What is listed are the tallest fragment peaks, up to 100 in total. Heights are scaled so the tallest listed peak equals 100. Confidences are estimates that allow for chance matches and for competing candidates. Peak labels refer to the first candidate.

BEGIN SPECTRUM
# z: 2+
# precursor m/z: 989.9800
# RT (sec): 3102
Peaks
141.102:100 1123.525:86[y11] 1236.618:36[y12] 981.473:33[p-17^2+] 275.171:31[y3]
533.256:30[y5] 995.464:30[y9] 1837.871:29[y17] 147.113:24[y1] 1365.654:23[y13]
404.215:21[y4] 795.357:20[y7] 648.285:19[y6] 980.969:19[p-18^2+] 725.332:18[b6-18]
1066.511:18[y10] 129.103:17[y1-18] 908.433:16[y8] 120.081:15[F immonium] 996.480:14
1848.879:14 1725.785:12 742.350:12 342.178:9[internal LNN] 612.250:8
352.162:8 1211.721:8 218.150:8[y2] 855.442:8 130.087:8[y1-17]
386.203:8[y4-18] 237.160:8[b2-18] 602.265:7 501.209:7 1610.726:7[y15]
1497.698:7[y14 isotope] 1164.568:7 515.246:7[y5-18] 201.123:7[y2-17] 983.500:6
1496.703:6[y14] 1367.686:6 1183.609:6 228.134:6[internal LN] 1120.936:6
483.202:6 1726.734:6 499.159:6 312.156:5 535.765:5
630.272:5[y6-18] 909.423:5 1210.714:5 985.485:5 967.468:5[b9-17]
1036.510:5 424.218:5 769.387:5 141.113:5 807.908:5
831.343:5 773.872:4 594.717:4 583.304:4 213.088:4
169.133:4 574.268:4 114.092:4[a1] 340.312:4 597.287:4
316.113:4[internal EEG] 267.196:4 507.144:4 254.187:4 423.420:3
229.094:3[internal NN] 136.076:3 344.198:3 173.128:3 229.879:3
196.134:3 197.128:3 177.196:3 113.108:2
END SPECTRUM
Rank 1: (ac)-VLNNMEIGASLFDEEGAK
Confidence: confident, 99%
Molecular formula: C85H135N21O31S
Monoisotopic mass: 1977.9354 Da
Mass error: +5.1 ppm
Species: Homo sapiens
Precursor neutral mass: 1977.945 Da

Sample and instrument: The sample comes from Homo sapiens. The proteins underwent trypsin digestion. Fragmentation was done with HCD.